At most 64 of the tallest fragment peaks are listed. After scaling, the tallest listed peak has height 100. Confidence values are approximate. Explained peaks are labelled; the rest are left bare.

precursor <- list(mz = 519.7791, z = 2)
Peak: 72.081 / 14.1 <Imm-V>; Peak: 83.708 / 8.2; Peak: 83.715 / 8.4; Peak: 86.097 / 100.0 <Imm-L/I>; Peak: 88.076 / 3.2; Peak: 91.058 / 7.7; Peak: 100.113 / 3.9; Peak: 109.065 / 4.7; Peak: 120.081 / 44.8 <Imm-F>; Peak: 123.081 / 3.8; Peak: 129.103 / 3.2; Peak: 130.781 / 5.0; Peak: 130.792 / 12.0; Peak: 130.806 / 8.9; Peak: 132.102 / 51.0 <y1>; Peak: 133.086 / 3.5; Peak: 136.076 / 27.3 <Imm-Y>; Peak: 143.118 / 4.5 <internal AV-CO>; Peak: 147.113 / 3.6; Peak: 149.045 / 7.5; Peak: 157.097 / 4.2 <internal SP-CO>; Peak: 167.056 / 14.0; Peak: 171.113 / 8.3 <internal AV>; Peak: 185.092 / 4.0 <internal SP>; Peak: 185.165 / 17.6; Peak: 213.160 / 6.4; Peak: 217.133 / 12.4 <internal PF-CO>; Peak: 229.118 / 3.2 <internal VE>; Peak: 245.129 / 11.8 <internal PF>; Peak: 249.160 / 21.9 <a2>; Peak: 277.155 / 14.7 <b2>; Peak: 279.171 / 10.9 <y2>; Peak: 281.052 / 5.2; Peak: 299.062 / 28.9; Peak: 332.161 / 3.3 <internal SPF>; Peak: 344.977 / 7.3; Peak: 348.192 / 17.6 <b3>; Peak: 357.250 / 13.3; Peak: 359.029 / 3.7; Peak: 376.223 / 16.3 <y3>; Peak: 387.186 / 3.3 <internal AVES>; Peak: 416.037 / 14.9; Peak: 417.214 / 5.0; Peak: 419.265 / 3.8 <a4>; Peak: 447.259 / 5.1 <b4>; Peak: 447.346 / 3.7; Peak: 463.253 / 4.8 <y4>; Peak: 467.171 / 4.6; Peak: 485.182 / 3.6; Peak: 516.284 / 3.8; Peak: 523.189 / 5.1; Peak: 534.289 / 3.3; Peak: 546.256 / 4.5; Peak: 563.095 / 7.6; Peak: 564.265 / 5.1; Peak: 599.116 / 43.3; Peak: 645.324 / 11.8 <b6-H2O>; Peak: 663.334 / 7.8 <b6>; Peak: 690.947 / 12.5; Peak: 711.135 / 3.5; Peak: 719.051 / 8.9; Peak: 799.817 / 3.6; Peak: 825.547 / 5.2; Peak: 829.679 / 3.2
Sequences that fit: {"YLAVESPFL": "99%"}
PTMs: none
Formula: C51H75N9O14
Calculated mass: 1037.5433 Da
Precursor error: +0.3 ppm
Backbone bonds with an ion: 7 of 8
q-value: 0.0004
Protein: Carnitine O-palmitoyltransferase 1, liver isoform (CPT1A, P50416)
Taxon: Homo sapiens
Order taken from the database: Y1-L2

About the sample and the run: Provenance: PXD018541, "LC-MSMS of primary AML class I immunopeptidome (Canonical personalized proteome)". Organism: Homo sapiens. Recorded for this sample: material: leukemic blasts; clinical group: acute myeloid leukemia; extract: MHC class I peptides. Measurement was carried out with no protease digestion. Acquired on Q Exactive HF.